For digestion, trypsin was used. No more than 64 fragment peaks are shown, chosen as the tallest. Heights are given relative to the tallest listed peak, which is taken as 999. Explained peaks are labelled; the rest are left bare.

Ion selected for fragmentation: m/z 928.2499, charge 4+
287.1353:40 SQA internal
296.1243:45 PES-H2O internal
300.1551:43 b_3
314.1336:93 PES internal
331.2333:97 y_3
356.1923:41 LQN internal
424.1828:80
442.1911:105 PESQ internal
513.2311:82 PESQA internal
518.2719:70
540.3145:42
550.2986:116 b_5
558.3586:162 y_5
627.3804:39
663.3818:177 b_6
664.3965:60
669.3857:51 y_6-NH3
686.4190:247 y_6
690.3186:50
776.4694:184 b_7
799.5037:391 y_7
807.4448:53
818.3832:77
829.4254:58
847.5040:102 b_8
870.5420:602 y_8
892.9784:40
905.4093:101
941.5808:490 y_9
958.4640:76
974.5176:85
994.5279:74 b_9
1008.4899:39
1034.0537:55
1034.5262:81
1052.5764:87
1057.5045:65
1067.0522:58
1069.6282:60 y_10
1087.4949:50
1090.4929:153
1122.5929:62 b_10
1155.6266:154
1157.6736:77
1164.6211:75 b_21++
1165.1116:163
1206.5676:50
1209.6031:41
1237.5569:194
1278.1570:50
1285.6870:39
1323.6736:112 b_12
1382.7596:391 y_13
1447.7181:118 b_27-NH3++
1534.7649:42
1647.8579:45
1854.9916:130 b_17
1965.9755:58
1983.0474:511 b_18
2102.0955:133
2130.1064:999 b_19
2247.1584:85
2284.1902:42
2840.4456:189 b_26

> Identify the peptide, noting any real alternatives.
VAEIHLLAM[+15.9949]QSNPLLHAQFPTPESQAALQNLLAK
Posterior probability: 99%
Runners-up: n/a

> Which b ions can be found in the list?
b3, b5, b6, b7, b8, b9, b10, b12, b17, b18, b19, b21 and b26.

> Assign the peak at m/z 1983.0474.
Ion: b_18. m/z: 1983.0474. Corresponds to the first 18 residues (VAEIHLLAMQSNPLLHAQ), charge 1+.

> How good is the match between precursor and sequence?
Theoretical m/z = 928.2488, thus error = +1.2 ppm.